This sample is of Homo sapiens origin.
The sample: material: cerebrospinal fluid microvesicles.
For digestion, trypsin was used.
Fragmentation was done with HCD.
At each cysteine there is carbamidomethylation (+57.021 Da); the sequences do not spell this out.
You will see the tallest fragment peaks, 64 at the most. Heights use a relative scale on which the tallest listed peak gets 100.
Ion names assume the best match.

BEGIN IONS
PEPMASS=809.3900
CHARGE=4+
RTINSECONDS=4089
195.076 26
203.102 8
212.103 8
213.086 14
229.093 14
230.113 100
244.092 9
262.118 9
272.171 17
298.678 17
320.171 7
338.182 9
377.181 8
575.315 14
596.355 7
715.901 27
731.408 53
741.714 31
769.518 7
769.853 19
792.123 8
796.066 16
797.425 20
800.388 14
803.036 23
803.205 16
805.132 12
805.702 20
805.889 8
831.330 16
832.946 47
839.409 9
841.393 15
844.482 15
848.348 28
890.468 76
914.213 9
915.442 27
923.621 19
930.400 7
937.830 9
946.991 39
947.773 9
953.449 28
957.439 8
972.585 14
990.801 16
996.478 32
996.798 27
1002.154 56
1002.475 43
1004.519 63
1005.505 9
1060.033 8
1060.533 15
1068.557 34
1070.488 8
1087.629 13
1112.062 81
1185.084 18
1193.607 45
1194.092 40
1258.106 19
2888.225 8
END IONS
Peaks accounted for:
- 230.11: b2
- 1112.06: y20(2+)
- 890.47: y16(2+)
- 1004.52: y18(2+)
- 1002.15: y26(3+)
- 731.41: y7
- 832.95: y15(2+)
- 1193.61: y21(2+)
- 946.99: y17(2+)
- 1068.56: y19(2+)
- 741.71: y20(3+)
- 848.35: b7
- 715.90: y13(2+)
- 797.43: y14(2+)
- 1258.11: y22(2+)
- 1185.08: y21-17(2+)
- 796.07: y21(3+)
- 831.33: b7-17
- 1060.53: y19-17(2+) M+1
- 844.48: y8
- 972.59: y9
- 213.09: b2-17
- 229.09: int(NN)
- 575.32: y5
- 1087.63: y10
- 244.09: int(NE)
- 262.12: int(FN)
- 377.18: b3
- 212.10: b2-18
- 1060.03: y19-17(2+)
Leading candidate: TQFNNNEYSQDLDAYNTKDKIGVELTGR isolated at M+1 (prob. 0.85)
Molecular formula: C138H213N39O51 | Intensity explained: 63% | Bonds covered: 17 of 27 | Source protein: Apolipoprotein B-100 (APOB, P04114) | Residues: 1985-2012 | Species: Homo sapiens | Order not fixed by the main ion series: T1-Q2, N16-K18, G22-V23, E24-R28